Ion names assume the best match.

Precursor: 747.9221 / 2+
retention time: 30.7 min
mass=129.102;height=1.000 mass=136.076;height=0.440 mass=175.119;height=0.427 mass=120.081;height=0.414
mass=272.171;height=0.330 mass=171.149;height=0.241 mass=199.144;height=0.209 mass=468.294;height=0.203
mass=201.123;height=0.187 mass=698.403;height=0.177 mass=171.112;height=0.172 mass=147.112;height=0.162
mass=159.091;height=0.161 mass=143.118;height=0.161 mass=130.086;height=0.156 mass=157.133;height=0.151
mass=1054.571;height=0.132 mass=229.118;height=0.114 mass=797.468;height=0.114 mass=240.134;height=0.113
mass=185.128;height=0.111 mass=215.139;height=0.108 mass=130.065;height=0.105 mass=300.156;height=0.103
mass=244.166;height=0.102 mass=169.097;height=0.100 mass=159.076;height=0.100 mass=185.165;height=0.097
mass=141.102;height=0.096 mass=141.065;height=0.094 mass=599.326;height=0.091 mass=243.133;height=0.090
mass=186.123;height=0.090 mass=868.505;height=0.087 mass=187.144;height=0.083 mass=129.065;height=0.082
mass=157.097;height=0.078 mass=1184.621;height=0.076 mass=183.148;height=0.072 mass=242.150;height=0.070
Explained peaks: 175.12 (y1+), 171.15 (a2+), 199.14 (b2+), 468.29 (y4+), 698.40 (y6+), 1054.57 (y10+), 797.47 (y7+), 300.16 (internal IEG), 599.33 (y5+), 868.51 (y8+)
Candidates, best first:
#1 VVIEGEAVVMPPVR (confidence 99%)
Molecular formula: C67H115N17O19S; Monoisotopic mass: 1493.8276 Da; Precursor error: +1.4 ppm; Observed mass: 1493.830 Da; Stretches of unproven order: I3-E4, G5-E6, P11-V13

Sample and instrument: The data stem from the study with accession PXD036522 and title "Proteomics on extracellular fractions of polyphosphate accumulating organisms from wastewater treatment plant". Sample details: organism: polyphosphate accumulating organism enrichment (Ca. Accumulibacter, Dechloromonas); material: extracellular polymeric substances of enrichment biomass; treatment: 13C-acetate labelling; medium: mineral medium with acetate and yeast extract; setting: anaerobic-aerobic sequencing batch reactor, end of aerobic phase; extract: alkaline EPS extraction (0.1 M NaOH, 80 °C). Proteolysis: trypsin. Spectra were recorded on Q Exactive using HCD fragmentation.